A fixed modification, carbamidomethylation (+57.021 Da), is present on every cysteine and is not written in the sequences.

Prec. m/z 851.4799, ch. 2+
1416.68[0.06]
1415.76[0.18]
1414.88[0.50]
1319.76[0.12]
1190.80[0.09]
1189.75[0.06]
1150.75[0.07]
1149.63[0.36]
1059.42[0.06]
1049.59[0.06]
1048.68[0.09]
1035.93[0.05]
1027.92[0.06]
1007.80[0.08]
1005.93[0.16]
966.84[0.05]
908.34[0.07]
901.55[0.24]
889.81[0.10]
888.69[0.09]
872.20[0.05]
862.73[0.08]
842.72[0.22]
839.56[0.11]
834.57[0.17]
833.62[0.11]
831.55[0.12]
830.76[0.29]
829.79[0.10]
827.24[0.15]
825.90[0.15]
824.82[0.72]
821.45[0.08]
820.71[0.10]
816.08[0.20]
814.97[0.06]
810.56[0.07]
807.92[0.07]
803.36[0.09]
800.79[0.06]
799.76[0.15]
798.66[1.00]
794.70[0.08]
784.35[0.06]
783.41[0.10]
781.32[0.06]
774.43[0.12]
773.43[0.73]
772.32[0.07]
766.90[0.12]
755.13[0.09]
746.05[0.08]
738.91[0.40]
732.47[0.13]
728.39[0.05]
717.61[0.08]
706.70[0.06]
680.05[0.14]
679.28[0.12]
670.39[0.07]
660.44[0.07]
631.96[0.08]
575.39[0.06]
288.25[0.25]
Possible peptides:
#1 VAVLGLTFKPGTDDLR (confidence 0.99)
Chemical formula: C77H128N20O23; Monoisotopic mass: 1700.9461 Da; Error: -0.5 ppm; Measured neutral mass: 1700.945 Da; Order not shown by the fragments: V1-L4, P10-D14, L15-R16
Ion assignments:
- y7, 773.43
- b14, 1414.88
- y10, 1149.63
- y2, 288.25
- y8, 901.55
- precursor-H2O++, 842.72
- y7 isotope, 774.43
- y12, 1319.76
- y9, 1048.68
- y11++, 631.96
- y10 isotope, 1150.75
- y12++, 660.44
- y10++, 575.39
- y9 isotope, 1049.59

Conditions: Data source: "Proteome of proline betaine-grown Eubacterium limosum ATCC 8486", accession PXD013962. The sample comes from Eubacterium limosum. Sample conditions: strain: ATCC 8486; material: cells; medium: defined medium with 50 mM proline betaine; treatment: growth substrate proline betaine. Cleaved with trypsin. Tandem mass spectra were obtained on Orbitrap Fusion. The fragment scans are low resolution (about ±0.5 m/z).